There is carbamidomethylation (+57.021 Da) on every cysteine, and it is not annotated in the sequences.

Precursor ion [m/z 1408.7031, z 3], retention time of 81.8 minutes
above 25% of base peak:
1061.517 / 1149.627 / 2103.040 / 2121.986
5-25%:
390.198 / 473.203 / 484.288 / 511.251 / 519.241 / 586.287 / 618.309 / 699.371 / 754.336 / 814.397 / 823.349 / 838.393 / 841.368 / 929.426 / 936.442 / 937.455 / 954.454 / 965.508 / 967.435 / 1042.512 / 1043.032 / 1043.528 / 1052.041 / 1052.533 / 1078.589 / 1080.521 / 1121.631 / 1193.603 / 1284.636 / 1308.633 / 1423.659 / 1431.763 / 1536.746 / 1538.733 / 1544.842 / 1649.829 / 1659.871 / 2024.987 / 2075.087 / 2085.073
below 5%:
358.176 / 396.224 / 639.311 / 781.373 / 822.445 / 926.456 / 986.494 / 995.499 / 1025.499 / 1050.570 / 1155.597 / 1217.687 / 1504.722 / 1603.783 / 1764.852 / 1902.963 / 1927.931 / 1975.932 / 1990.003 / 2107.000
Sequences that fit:
* VIDRPPSAELAPGQLDQDSLPPYDILDDILEGYVEQDK 99%
Modifications: none
Theoretical neutral mass: 4223.0798 Da
Bonds covered: 25 of 37
Fragment matches: 358.176 int PPY, 390.198 y3, 396.224 int PGQL, 473.203 int PPYD, 484.288 b4, 511.251 int PGQLD, 519.241 y4, 586.287 int PPYDI, 618.309 y5, 639.311 int PGQLDQ, 699.371 int PPYDIL, 781.373 y6, 838.393 y7, 965.508 b9, 967.435 y8, 986.494 b19-H2O²⁺, 995.499 b19²⁺, 1043.032 b20-H2O²⁺, 1043.528 b20-NH3²⁺, 1052.041 b20²⁺, 1052.533 b20²⁺+i, 1061.517 y18²⁺, 1078.589 b10, 1080.521 y9, 1121.631 a11, 1149.627 b11, 1193.603 y10, 1308.633 y11, 1423.659 y12, 1431.763 b14, 1536.746 y13, 1544.842 b15, 1649.829 y14, 1659.871 b16, 1764.852 y15, 1902.963 b18, 1927.931 y16, 1990.003 b19, 2024.987 y17, 2085.073 b20-H2O

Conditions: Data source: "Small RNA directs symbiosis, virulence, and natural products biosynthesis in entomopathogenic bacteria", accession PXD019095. Sample organism: Photorhabdus laumondii. The peptides result from digestion with trypsin. MS/MS acquired on Q Exactive.